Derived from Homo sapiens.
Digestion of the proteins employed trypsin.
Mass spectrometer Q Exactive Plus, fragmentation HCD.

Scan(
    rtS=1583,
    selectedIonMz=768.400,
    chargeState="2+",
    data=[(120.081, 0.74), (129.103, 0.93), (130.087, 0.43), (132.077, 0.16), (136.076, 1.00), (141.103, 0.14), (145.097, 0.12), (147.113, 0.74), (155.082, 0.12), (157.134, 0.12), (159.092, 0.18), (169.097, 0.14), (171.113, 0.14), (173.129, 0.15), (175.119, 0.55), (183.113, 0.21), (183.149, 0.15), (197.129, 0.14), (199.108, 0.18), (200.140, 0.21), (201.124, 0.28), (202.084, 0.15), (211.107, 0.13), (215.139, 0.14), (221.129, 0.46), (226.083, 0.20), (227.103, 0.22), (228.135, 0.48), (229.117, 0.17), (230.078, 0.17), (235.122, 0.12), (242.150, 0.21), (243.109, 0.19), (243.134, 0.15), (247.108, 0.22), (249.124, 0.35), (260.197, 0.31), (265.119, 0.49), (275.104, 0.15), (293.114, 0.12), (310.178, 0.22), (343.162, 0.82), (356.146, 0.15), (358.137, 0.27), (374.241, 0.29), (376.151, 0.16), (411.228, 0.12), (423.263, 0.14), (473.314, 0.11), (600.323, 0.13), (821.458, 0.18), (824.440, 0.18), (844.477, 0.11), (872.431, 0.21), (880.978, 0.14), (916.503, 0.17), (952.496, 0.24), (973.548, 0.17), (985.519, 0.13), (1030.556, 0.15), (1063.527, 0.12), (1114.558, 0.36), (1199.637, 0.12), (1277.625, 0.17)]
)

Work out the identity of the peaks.
147.113 -> y1+ +K, 260.197 -> y2+ +L, 374.241 -> y3+ +N, 473.314 -> y4+ +V, 821.458 -> y7+ +SNF, 411.228 -> y7++, 952.496 -> y8+ +M, 228.135 -> b2+ +LN, 343.162 -> b3+ +D, 129.103 -> y1-H2O+, 130.087 -> y1-NH3+, 1063.527 -> y9-NH3+, 211.107 -> b2-NH3+, 200.140 -> a2+, 120.081 -> Imm-F

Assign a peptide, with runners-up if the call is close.
LNDLQMSNFVNLK [0.99]
Likely interfering peptide: GMLREDAVLEYLK, 2+, precursor 768.91. Ions: 423.263 -> y3+, 872.431 -> b8+, 985.519 -> b9+, 1114.558 -> b10+, 1277.625 -> b11+